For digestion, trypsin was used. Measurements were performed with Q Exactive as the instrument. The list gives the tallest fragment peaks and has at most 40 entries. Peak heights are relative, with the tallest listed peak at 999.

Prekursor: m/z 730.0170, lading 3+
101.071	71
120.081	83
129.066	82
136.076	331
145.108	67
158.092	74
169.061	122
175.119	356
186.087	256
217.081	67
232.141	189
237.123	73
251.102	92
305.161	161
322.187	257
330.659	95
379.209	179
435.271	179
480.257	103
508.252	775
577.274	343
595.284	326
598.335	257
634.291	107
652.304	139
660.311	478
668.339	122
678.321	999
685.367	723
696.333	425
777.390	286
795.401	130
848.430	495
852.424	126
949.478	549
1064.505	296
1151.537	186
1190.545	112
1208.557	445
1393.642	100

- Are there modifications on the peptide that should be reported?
  Modified: yes (an iTRAQ 4-plex tag on the N-terminus).

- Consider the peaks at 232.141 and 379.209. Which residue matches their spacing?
  With a residue mass of 147.068, phenylalanine (F) matches the gap of 147.068.

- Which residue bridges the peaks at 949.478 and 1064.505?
  That is a gap of 115.027, so it matches aspartate (D) (residue mass 115.027).

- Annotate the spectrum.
  175.12 y1
322.19 y2
435.27 y3
598.34 y4
685.37 y5
848.43 y6
949.48 y7
1064.51 y8
1151.54 y9
1208.56 y10
1393.64 y12
232.14 b1
379.21 b2
508.25 b3
595.28 b4
696.33 b5
795.40 b6
852.42 b7
158.09 y1-NH3
305.16 y2-NH3
668.34 y5-NH3
1190.55 y10-H2O
577.27 b4-H2O
678.32 b5-H2O
777.39 b6-H2O
480.26 a3
186.09 int. GQ
217.08 int. ES
251.10 int. YS
101.07 immonium Q
120.08 immonium F
136.08 immonium Y
145.11 whole tag

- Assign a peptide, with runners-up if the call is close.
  {"(itraq4)-SFESTVGQGSDTYSYIFR": 0.99}

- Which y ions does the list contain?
  y1, y2, y3, y4, y5, y6, y7, y8, y9, y10 and y12.